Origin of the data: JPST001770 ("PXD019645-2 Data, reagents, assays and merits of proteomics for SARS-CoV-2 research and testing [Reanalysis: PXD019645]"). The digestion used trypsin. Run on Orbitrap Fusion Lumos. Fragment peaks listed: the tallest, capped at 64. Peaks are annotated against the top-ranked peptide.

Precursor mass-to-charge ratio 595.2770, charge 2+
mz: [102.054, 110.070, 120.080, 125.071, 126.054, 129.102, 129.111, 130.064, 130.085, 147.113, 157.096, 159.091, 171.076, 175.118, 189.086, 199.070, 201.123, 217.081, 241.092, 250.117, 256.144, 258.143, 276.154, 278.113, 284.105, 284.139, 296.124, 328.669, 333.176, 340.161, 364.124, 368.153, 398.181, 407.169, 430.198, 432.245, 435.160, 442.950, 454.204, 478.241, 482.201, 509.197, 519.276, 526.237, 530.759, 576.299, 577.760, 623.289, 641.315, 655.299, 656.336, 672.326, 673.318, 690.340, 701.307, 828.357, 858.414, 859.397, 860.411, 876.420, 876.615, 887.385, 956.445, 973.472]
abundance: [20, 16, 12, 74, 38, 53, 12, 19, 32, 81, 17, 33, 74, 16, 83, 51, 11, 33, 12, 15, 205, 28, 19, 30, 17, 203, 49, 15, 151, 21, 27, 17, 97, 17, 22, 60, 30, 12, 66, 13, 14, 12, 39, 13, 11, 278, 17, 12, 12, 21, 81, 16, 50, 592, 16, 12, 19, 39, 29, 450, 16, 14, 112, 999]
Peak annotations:
| m/z | ion |
|---|---|
| 147.11 | y1 |
| 276.15 | y2 |
| 333.18 | y3 |
| 432.25 | y4 |
| 519.28 | y5 |
| 576.30 | y6 |
| 690.34 | y7 |
| 876.42 | y8 |
| 973.47 | y9 |
| 530.76 | y10(2+) |
| 217.08 | b2 |
| 129.10 | y1-H2O |
| 130.09 | y1-NH3 |
| 258.14 | y2-H2O |
| 672.33 | y7-H2O |
| 673.32 | y7-NH3 |
| 858.41 | y8-H2O |
| 859.40 | y8-NH3 |
| 430.20 | y8-NH3(2+) |
| 956.45 | y9-NH3 |
| 199.07 | b2-H2O |
| 296.12 | b3-H2O |
| 482.20 | b4-H2O |
| 102.05 | a1 |
| 189.09 | a2 |
| 157.10 | int. VG |
| 256.14 | int. PW-CO |
| 284.14 | int. PW |
| 398.18 | int. PWN |
| 159.09 | Imm-W |
Candidate: ESPWNGSVGEK (confidence 99%)
Monoisotopic mass: 1188.5411 Da
Precursor error: -1.4 ppm
Bond coverage: 10 of 10
Stretches of unproven order: none